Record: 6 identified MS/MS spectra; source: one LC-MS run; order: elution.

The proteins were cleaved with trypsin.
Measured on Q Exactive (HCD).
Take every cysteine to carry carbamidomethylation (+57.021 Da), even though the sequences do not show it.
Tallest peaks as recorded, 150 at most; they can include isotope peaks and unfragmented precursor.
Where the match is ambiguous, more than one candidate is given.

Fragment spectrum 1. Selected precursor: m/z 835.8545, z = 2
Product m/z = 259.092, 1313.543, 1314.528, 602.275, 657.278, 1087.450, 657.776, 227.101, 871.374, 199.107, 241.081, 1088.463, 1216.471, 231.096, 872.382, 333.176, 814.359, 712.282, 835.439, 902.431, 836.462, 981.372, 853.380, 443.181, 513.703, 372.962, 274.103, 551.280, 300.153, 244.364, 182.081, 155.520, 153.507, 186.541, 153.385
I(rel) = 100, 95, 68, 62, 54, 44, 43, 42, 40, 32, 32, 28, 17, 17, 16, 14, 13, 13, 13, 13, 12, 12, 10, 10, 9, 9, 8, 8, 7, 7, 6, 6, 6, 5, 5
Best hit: EEVPESEGPDGPDGEK
Confidence: 0.90
Bond coverage: 7 of 15
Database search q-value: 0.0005
Observed mass: 1669.694 Da
Peaks accounted for: 259.092 b2, 1313.543 y13, 602.275 y6, 657.278 y13^2, 1087.450 y11, 657.776 y13^2 M+1, 227.101 int. PE, 871.374 y9, 199.107 int. PE-28, 241.081 b2-18, 1088.463 y11 M+1, 231.096 a2, 872.382 y9 M+1, 333.176 y3, 814.359 y8, 274.103 int. SEG

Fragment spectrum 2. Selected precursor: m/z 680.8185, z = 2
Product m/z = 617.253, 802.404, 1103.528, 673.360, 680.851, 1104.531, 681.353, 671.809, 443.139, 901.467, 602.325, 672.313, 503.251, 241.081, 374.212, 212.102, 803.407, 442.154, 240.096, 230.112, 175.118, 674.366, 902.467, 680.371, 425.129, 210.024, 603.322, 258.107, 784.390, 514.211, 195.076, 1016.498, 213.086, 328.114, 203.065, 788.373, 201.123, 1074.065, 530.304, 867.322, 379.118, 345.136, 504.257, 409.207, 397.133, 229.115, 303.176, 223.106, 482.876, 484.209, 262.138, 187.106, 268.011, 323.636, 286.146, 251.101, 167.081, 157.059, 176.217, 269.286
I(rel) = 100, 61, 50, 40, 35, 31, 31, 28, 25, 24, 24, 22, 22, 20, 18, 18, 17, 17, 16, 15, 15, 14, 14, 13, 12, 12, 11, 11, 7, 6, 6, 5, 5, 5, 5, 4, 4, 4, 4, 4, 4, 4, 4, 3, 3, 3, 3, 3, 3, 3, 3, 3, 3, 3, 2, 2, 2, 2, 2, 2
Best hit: QESDVEAVEAQR
Confidence: 0.99
Bond coverage: 10 of 11
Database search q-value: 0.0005
Observed mass: 1359.622 Da
Peaks accounted for: 802.404 y7, 1103.528 y10, 673.360 y6, 1104.531 y10 M+1, 671.809 precursor-18^2, 443.139 b4-17, 901.467 y8, 602.325 y5, 672.313 precursor-18^2 M+1, 503.251 y4, 241.081 b2-17, 374.212 y3, 803.407 y7 M+1, 442.154 b4-18, 240.096 b2-18, 230.112 a2, 175.118 y1, 674.366 y6 M+1, 902.467 y8 M+1, 258.107 b2, 784.390 y7-18, 1016.498 y9, 328.114 b3-17, 203.065 int. SD, 201.123 int. VE-28, 345.136 b3, 504.257 y4 M+1, 229.115 int. VE, 303.176 y2, 286.146 y2-17

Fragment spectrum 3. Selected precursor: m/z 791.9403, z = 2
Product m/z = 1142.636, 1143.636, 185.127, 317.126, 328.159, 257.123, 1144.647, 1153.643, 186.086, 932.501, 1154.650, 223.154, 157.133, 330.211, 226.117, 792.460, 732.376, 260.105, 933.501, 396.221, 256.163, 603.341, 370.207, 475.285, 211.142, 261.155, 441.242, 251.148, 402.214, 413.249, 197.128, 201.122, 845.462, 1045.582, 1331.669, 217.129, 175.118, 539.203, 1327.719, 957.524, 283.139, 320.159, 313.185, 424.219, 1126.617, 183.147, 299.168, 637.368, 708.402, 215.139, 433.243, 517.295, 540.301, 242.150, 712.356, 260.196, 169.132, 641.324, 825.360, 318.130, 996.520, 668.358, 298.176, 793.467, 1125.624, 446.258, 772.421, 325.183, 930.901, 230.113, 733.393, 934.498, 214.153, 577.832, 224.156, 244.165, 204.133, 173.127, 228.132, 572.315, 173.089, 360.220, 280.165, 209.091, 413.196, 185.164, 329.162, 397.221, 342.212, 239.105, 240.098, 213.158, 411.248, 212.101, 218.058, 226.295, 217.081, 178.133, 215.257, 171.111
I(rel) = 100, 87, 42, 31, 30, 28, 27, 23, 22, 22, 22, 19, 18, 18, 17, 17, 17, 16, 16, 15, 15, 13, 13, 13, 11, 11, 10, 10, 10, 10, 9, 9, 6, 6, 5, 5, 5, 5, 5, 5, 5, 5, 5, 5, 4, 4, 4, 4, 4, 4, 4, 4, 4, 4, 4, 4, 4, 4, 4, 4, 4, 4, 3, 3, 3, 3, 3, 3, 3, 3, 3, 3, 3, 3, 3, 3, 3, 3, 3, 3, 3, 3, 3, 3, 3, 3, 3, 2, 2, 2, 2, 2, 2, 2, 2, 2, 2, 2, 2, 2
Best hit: IAAGQPLSIEQSQIK
Confidence: 0.99
Bond coverage: 11 of 14
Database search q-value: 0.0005
Observed mass: 1581.866 Da
Peaks accounted for: 1142.636 y10, 1143.636 y10 M+1, 185.127 b2, 328.159 int. AAGQ, 257.123 int. AGQ, 1144.647 y10 M+2, 932.501 y8, 157.133 a2, 732.376 y6, 933.501 y8 M+1, 396.221 int. GQPL, 256.163 b3, 603.341 y5, 475.285 y4, 441.242 b5, 413.249 a5, 845.462 y7, 1045.582 y9, 1327.719 y12, 283.139 int. GQP, 313.185 b4, 424.219 b5-17, 540.301 int. PLSIE, 260.196 y2, 668.358 int. PLSIEQ, 298.176 int. PLS, 934.498 y8 M+2, 280.165 int. PLS-18, 329.162 int. AAGQ M+1, 397.221 int. GQPL M+1

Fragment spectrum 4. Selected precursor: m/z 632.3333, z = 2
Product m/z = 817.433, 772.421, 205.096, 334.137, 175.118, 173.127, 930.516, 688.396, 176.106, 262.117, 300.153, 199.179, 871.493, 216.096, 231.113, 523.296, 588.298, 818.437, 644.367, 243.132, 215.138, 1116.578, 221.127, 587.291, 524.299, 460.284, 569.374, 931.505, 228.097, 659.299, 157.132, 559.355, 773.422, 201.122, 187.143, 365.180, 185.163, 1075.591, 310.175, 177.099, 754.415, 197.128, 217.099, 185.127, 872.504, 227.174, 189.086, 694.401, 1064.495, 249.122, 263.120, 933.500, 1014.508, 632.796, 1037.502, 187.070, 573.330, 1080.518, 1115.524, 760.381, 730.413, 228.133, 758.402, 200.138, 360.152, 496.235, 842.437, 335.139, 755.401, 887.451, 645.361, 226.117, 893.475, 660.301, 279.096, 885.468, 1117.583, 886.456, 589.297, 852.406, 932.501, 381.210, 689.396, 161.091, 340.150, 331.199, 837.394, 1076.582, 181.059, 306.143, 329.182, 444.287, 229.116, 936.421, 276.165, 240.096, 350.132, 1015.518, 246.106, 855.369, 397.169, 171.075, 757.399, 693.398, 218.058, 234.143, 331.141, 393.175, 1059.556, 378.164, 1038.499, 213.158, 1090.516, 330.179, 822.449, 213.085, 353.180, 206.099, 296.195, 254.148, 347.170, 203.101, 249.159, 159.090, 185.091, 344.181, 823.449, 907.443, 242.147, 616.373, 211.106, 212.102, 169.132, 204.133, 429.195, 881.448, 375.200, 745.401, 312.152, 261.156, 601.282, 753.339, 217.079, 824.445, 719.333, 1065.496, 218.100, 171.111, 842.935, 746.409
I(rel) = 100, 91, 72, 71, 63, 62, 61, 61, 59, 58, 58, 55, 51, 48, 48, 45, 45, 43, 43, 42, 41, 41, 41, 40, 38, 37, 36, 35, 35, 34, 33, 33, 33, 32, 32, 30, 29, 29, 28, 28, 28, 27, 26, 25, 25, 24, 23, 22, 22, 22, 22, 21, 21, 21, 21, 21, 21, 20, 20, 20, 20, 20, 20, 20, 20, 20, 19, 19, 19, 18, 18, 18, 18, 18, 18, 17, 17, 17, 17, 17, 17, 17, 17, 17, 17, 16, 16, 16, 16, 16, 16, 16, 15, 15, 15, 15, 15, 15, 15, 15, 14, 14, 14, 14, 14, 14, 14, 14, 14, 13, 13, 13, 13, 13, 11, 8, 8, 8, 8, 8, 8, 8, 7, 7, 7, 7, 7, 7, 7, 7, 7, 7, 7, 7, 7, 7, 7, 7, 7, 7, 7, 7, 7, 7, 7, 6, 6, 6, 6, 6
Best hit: FGEIEEVALTR
Confidence: 0.99
Bond coverage: 9 of 10
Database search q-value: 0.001
Observed mass: 1262.652 Da
Peaks accounted for: 817.433 y7, 205.096 b2, 334.137 b3, 175.118 y1, 930.516 y8, 688.396 y6, 300.153 int. GEI, 818.437 y7 M+1, 1116.578 y10, 460.284 y4, 559.355 y5, 177.099 a2, 335.139 b3 M+1, 1117.583 y10 M+1, 689.396 y6 M+1, 306.143 a3, 276.165 y2, 1059.556 y9, 206.099 b2 M+1, 429.195 int. GEIE

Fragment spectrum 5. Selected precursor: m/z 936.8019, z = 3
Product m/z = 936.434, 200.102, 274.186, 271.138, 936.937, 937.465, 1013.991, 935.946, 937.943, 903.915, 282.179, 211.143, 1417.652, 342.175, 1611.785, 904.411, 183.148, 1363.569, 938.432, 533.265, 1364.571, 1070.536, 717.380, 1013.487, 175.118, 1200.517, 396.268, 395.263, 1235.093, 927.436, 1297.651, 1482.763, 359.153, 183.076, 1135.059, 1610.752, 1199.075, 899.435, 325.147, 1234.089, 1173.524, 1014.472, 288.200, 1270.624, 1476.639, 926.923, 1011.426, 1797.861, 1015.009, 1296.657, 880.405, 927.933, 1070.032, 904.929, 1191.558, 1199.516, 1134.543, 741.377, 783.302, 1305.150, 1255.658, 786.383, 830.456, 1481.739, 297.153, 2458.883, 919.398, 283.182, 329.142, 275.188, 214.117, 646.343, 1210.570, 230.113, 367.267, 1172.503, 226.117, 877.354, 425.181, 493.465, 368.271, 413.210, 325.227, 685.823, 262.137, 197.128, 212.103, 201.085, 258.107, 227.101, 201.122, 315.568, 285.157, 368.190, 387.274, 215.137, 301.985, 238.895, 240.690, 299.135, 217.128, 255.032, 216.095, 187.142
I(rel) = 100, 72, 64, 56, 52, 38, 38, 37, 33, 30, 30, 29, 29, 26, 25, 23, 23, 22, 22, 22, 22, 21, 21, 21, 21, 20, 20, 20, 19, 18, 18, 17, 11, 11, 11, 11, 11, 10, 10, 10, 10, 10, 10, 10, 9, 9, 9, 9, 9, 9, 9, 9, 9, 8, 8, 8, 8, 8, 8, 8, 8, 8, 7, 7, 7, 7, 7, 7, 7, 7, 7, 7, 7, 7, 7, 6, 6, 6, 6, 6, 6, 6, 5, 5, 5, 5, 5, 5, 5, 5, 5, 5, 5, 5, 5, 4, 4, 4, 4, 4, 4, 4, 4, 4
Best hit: AQAAAQEITQSVENASGHNAIALSGDVR
Confidence: 0.99
Bond coverage: 17 of 27
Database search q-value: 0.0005
Observed mass: 2807.384 Da
Peaks accounted for: 200.102 b2, 274.186 y2, 271.138 b3, 1013.991 y20^2 M+1, 342.175 b4, 533.265 y5, 1070.536 y21^2 M+1, 717.380 y7, 1013.487 y20^2, 175.118 y1, 359.153 int. SGDV, 183.076 b2-17, 1610.752 y16, 325.147 b4-17, 1234.089 y24^2, 1296.657 y13, 1070.032 y21^2, 1134.543 y22^2, 741.377 y15^2, 1305.150 y26^2, 830.456 y8, 1481.739 y15, 329.142 int. AQE, 275.188 y2 M+1, 214.117 int. AAA, 646.343 y6, 1210.570 b25^2, 413.210 b5, 216.095 int. ASG

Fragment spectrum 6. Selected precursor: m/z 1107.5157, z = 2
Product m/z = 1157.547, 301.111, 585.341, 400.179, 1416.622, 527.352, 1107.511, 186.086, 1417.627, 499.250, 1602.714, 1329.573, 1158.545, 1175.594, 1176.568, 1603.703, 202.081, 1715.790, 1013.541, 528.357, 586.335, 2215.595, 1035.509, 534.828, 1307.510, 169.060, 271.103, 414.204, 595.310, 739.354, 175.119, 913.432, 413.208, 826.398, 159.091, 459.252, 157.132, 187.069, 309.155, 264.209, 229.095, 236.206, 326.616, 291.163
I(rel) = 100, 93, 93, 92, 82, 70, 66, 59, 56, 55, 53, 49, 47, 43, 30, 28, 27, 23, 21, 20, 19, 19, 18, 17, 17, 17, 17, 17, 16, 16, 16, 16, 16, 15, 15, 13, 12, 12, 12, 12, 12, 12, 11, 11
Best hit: NADVVLWSGDPFSSYTQAEK
Confidence: 0.99
Bond coverage: 11 of 19
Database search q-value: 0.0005
Observed mass: 2213.017 Da
Peaks accounted for: 1157.547 y10, 301.111 b3, 400.179 b4, 1416.622 y13, 1107.511 precursor^2, 186.086 b2, 1417.627 y13 M+1, 499.250 b5, 1602.714 y14, 1329.573 y12, 1158.545 y10 M+1, 1715.790 y15, 169.060 b2-17, 595.310 b6-17, 739.354 y6, 913.432 y8, 826.398 y7, 159.091 Imm-W, 187.069 int. AD